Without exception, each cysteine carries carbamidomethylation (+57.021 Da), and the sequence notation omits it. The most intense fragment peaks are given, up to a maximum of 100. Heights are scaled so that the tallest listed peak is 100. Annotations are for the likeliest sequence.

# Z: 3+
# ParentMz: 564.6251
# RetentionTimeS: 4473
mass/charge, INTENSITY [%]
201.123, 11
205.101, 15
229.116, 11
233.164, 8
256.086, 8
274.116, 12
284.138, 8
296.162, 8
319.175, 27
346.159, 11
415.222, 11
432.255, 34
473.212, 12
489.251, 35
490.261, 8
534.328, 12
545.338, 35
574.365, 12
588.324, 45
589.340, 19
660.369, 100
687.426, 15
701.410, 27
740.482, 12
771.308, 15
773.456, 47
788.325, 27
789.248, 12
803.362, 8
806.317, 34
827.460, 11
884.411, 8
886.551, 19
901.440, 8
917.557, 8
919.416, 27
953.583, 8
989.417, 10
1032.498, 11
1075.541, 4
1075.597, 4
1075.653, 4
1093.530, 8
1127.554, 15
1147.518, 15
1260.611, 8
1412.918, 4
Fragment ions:
m/z 660.369: y6
m/z 773.456: y7
m/z 545.338: y5
m/z 432.255: y4
m/z 806.317: b8
m/z 788.325: b8-18
m/z 319.175: y3
m/z 919.416: b9
m/z 886.551: y8
m/z 1147.518: b11
m/z 205.101: b2
m/z 201.123: internal-ID-28
m/z 229.116: internal-ID
m/z 415.222: y4-17
m/z 1032.498: b10
m/z 1260.611: b12
Best hit: GFGTDEQAIIDLLGSR (high)
Theoretical neutral mass: 1690.8526 Da | Precursor mass error: +0.5 ppm | Intensity explained: 54% | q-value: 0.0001 | Residues whose order the peaks leave open: G1-F2, G3-A8, G14-R16

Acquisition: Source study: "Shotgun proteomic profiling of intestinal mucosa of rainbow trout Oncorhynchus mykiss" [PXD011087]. The sample was obtained from Oncorhynchus mykiss. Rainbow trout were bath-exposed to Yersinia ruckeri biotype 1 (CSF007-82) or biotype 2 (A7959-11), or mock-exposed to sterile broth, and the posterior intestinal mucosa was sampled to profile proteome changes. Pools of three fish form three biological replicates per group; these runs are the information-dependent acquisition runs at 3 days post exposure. Experimental condition: material: posterior intestinal mucosa; treatment: mock exposure (sterile tryptic soya broth); time: 3 days post exposure; extract: FASP tryptic digest. The proteins were cleaved with trypsin. Source instrument: TripleTOF 5600.